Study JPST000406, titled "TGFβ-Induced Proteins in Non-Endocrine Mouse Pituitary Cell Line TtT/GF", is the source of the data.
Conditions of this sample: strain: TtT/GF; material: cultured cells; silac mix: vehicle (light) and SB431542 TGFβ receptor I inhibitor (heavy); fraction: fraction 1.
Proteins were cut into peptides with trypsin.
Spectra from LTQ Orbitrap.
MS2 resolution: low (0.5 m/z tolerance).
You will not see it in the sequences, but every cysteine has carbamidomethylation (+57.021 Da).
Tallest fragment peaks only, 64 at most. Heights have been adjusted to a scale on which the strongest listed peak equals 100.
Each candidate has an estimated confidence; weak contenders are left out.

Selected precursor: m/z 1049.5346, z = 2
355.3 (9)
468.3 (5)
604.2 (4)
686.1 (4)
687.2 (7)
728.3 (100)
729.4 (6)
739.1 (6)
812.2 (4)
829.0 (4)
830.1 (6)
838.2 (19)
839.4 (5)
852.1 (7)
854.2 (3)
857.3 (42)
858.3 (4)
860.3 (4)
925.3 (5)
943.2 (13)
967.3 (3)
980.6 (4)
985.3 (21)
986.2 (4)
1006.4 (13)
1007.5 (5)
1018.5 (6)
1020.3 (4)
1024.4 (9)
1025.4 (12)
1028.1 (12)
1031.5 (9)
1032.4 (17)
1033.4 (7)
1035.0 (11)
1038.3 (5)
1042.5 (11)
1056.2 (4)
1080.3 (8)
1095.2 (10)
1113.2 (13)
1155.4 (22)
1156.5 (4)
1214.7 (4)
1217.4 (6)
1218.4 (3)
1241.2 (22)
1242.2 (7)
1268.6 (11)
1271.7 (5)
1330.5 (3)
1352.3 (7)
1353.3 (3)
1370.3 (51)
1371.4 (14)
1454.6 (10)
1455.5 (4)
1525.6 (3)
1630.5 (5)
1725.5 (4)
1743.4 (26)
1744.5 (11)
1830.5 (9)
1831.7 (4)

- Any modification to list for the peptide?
  Yes. What should be reported: a heavy SILAC label on R19.

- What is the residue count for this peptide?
  A total of 19 residues.

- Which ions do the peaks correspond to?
  y4: 468.3
y6: 728.3
y7: 857.3
y8: 985.3
y9: 1042.5
y10: 1155.4
y11: 1268.6
y12: 1454.6
y13: 1525.6
b8: 830.1
b9: 943.2
b10: 1056.2
b11: 1113.2
b12: 1241.2
b13: 1370.3
b15: 1630.5
b16: 1743.4
b17: 1830.5
y8-H2O: 967.3
y9-H2O: 1024.4
y9-NH3: 1025.4
b8-H2O: 812.2
b9-H2O: 925.3
b10-H2O: 1038.3
b11-H2O: 1095.2
y6 iso1: 729.4
y7 iso1: 858.3
y8 iso1: 986.2
y10 iso1: 1156.5
b12 iso1: 1242.2
b13 iso1: 1371.4
y12 iso1: 1455.5
b16 iso1: 1744.5
b17 iso1: 1831.7

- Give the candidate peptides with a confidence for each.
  {"DASVAEAWLLGQEPYLSSR[Label:13C(6)]": "confident"}